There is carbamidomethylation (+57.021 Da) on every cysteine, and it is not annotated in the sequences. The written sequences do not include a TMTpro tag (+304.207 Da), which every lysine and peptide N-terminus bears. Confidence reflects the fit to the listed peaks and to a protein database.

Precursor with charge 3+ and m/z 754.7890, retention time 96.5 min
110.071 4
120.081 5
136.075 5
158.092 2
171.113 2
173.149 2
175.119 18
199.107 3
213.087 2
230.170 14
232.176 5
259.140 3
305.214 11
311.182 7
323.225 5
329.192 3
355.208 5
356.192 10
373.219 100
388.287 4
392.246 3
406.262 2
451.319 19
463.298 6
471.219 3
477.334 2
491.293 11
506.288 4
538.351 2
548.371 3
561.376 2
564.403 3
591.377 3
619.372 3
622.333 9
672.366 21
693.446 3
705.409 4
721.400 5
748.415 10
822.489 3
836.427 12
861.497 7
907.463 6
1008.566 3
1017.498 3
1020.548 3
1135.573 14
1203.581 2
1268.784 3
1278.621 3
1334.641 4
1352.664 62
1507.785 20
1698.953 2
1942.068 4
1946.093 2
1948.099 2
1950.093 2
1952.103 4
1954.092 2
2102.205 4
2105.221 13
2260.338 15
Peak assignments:
* 451.319 = y1 +K
* 564.403 = y2 +L
* 693.446 = y3 +E
* 822.489 = y4 +E
* 392.246 = b1 +S
* 506.288 = b2 +N
* 619.372 = b3 +L
* 748.415 = b4 +E
* 861.497 = b5 +L
* 1008.566 = b6 +F
* 1698.953 = b9 +KEE
* 591.377 = a3
* 120.081 = immonium F
* 305.214 = whole tag
Proposed peptides:
- SNLELFKEELK, 0.90
Modified residues: only the fixed ones | Calculated mass: 2261.3453 Da | Error: -0.0 ppm | Matched intensity: 15% | Protein: U2 snRNP-associated SURP motif-containing protein (U2surp, Q6NV83) | Protein positions: 202-212
Likely co-fragmented peptide: WMVDAIDPTR (2+, m/z 754.40): y1 175.119, y3 373.219, b2 622.333, y6 672.366, b3 721.400, b4 836.427, b5 907.463, y9 1017.498, b6 1020.548, b7 1135.573

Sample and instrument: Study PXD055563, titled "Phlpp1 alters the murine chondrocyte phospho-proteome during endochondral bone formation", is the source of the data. Organism(s): Mus musculus. Sample details: material: chondrocytes; extract: total protein (unenriched); fraction: 09. The protease here was trypsin. The measurements were made on Orbitrap Fusion Lumos.